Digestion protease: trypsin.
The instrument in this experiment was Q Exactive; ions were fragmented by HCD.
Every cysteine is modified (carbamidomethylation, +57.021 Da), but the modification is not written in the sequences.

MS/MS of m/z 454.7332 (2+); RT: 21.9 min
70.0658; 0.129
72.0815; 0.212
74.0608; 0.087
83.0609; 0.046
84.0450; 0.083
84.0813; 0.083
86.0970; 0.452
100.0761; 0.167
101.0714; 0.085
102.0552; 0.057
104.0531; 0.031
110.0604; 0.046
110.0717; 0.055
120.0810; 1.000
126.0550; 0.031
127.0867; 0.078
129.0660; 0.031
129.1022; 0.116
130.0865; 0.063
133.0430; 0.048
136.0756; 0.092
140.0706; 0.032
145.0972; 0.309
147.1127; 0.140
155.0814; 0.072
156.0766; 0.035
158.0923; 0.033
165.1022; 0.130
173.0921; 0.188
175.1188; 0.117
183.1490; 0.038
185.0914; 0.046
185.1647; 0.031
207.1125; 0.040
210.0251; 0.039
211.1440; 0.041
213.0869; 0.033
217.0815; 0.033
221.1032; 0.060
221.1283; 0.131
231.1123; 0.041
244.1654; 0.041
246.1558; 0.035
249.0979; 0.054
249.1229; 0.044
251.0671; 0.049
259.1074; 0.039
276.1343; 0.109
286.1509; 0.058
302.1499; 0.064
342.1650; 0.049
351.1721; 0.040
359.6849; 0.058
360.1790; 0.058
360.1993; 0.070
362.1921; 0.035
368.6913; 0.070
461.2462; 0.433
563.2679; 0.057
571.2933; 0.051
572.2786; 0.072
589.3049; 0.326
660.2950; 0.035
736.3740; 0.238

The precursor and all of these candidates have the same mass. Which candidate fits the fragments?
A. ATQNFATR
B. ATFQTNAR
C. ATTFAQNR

Final answer: B, ATFQTNAR.

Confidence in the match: very strong, 99%
Fragment ions:
74.0608 imm(T)
84.0450 imm(Q-NH3)
101.0714 imm(Q)
120.0810 imm(F)
145.0972 a(2)
155.0814 b(2)-H2O
158.0923 y(1)-NH3
173.0921 b(2)
175.1188 y(1)
221.1283 TF-CO internal
231.1123 TF-H2O internal
246.1558 y(2)
249.1229 TF internal
276.1343 FQ internal
286.1509 y(5)-H2O++
302.1499 b(3)-H2O
359.6849 y(6)-H2O++
360.1790 y(6)-NH3++
360.1993 y(3)
368.6913 y(6)++
461.2462 y(4)
571.2933 y(5)-H2O
572.2786 y(5)-NH3
589.3049 y(5)
736.3740 y(6)